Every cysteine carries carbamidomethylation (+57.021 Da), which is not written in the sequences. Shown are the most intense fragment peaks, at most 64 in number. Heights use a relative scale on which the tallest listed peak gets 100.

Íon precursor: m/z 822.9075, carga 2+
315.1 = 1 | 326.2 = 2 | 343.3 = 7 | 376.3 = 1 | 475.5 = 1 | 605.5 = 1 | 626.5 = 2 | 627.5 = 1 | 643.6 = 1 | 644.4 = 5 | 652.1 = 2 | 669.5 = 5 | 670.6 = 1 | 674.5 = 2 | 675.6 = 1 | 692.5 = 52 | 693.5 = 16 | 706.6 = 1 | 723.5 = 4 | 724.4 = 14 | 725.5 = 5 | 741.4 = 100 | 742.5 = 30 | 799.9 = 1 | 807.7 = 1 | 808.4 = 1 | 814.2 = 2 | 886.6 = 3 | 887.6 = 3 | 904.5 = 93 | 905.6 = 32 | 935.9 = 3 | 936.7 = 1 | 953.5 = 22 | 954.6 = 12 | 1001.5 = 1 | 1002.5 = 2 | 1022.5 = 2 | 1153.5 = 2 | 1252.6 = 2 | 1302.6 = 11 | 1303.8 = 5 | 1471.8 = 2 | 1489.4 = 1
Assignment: RGEPVSDPDSIVSMR
P(correct): 99%
Modifications: none | Molecular formula: C67H113N21O25S | Matched intensity: 91% | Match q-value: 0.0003 | Measured neutral mass: 1643.800 Da | Order not fixed by the main ion series: R1-E3, P4-D7, P8-D9, S10-I11, S13-R15
Peaks accounted for: {"b3-NH3+": 326.2, "b3+": 343.3, "y6+": 692.5, "y6+ M+1": 693.5, "b7-H2O+": 723.5, "b7-NH3+": 724.4, "b7-NH3+ M+1": 725.5, "b7+": 741.4, "b7+ M+1": 742.5, "y8-H2O+": 886.6, "y8+": 904.5, "y8+ M+1": 905.6, "b9+": 953.5, "b9+ M+1": 954.6, "y9-H2O+": 1001.5, "b10-H2O+": 1022.5, "b11+": 1153.5, "b12+": 1252.6, "y12+": 1302.6, "y12+ M+1": 1303.8}

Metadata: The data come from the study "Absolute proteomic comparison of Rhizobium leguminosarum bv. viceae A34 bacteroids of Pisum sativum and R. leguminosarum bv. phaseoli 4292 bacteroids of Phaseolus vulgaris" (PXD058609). Bacteroid proteomes of near isogenic Rhizobium leguminosarum strains were compared between pea nodules (bv. viciae A34) and common bean nodules (bv. phaseoli 4292). Absolute protein abundance was measured with a Hi3 spike-in standard, using three biological replicates each run three times. Recorded for this sample: material: root nodule bacteroids. Enzyme used for proteolysis: trypsin. Acquisition: CID on LTQ Orbitrap. Expect fragment mass errors of up to 0.5 m/z.